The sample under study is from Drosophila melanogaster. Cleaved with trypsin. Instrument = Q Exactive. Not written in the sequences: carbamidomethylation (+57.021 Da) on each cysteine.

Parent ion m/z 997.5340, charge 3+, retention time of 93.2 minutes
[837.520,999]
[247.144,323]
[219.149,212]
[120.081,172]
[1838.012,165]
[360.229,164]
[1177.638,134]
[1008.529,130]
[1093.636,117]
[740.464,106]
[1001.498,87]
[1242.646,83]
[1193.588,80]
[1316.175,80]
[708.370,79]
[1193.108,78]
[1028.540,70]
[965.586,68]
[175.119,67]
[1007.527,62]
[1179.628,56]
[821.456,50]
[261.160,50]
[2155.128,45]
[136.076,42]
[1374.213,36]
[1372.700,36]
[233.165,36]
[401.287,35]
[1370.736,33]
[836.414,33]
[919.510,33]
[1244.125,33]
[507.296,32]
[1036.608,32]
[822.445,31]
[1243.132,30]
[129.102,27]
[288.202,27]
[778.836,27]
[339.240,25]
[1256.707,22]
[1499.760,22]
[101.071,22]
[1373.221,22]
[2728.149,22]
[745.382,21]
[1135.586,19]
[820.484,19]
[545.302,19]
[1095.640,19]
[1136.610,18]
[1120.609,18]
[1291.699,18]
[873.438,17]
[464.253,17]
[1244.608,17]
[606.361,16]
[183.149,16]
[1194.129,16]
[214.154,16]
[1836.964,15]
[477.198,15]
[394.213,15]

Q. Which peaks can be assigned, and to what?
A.
  175.119 y1 +R
  288.202 y2 +L
  401.287 y3 +L
  740.464 y6 +PIE
  837.520 y7 +P
  965.586 y8 +Q
  1036.608 y9 +A
  1093.636 y10 +G
  1256.707 y11 +Y
  1370.736 y12 +N
  1499.760 y13 +E
  1838.012 y16 +PLK
  919.510 y16^2+
  1028.540 y18^2+ +SM
  2155.128 y19 +V
  1135.586 y20^2+ +D
  1193.108 y21^2+ +D
  1242.646 y22^2+ +V
  1316.175 y23^2+ +F
  1372.700 y24^2+ +I
  247.144 b2 +FV
  360.229 b3 +I
  507.296 b4 +F
  606.361 b5 +V
  836.414 b7 +DD
  820.484 y7-NH3
  219.149 a2
  233.165 internal IF-CO
  261.160 internal IF
  339.240 internal PLK
  477.198 internal FVDD
  745.382 internal PLKENY
  101.071 imm(Q)
  120.081 imm(F)
  136.076 imm(Y)

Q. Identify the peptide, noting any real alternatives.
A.
1. FVIFVDDVSMPLKENYGAQPPIELLR: 0.90